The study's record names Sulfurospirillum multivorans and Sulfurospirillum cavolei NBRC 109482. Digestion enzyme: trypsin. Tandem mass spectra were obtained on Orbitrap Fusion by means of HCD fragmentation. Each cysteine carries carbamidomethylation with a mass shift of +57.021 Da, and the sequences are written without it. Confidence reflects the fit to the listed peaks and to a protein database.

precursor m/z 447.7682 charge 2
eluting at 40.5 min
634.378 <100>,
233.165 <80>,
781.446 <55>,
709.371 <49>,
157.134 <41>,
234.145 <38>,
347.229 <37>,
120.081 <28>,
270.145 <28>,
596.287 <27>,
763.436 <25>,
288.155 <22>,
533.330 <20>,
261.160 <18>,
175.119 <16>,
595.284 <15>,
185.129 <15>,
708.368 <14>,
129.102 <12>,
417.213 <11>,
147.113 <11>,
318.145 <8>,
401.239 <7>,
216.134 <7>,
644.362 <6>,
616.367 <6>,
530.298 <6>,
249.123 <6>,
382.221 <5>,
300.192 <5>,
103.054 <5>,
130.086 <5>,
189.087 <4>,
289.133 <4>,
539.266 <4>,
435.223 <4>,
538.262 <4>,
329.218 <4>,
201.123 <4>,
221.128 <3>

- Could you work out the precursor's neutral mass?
  Neutral mass: 893.522 Da; formula: (m/z − 1.00728) × 2.

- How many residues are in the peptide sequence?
  8 residues.

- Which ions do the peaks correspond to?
  y1 = 147.113, y2 = 234.145, y3 = 347.229, y5 = 533.330, y6 = 634.378, y7 = 781.446, b2 = 261.160, y1-H2O = 129.102, y1-NH3 = 130.086, y2-H2O = 216.134, y3-H2O = 329.218, y6-H2O = 616.367, y7-H2O = 763.436, y7-H2O(2+) = 382.221, b5-H2O = 530.298, a2 = 233.165, internal TS = 189.087, internal LS = 201.123, internal FT-CO = 221.128, internal FT = 249.123, internal TSV-H2O = 270.145, internal TSV = 288.155, internal SVL = 300.192, internal TSVL = 401.239, internal FTSV = 435.223, imm F = 120.081

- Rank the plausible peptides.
  IFTSVLSK
Estimated probability: 99%

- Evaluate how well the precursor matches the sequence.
  m/z calculated: 447.7684. Resulting error: -0.4 ppm.

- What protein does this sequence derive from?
  histidine kinase (CFH80_03645, A0A2D3WD62, Sulfurospirillum cavolei), residues 663 to 670 (shared; other genes: 1).

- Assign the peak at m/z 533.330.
  m/z 533.330 corresponds to y5, i.e. the last 5 residues (SVLSK), charge 1+.

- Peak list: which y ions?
  y1, y2, y3, y5, y6 and y7.